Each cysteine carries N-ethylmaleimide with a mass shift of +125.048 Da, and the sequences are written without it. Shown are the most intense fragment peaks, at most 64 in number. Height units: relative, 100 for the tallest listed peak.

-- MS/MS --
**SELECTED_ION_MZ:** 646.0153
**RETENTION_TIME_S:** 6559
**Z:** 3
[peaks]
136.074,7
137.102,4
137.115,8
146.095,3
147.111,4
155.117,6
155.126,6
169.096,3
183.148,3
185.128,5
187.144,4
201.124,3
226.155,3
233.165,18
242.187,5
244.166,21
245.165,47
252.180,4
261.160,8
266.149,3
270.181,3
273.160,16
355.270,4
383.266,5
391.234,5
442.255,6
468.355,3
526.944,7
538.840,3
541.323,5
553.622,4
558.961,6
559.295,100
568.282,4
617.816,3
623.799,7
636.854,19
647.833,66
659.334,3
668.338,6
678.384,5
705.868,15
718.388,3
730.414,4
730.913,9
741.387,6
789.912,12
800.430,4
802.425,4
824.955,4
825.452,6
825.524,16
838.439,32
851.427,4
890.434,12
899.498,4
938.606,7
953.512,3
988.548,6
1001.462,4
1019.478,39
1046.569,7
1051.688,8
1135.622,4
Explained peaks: 155.126 is y1+, 442.255 is y3+, 541.323 is y4+, 678.384 is y5+, 825.452 is y6+, 953.512 is y7+, 705.868 is y12++, 741.387 is y13++, 789.912 is y14++, 526.944 is y14+++, 838.439 is y15++, 559.295 is y15+++, 261.160 is b2+, 137.115 is y1-H2O+, 233.165 is a2+
Candidate: FLPPAPTSTAQFHVTWK[+8.0142] - 0.99
Monoisotopic mass: 1935.0134 Da; Precursor mass error: +5.5 ppm; Explained intensity: 36%; Bonds covered: 10 of 16; Source protein: RNA polymerase II-associated protein 3 (spag, Q86PC1); Protein positions: 411-427; Taxon: Drosophila melanogaster; Observed mass: 1935.024 Da; Order not shown by the fragments: F1-L2, P6-A10, T15-W16

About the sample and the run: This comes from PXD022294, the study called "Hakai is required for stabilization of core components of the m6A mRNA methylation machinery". The sample was prepared from Drosophila melanogaster. Recorded for this sample: strain: S2R+; material: cells; silac mix: Hakai knockdown (heavy) vs lacZ control knockdown (light), forward. The protein sample was treated with trypsin for digestion. Run on Q Exactive Plus, fragmented with HCD.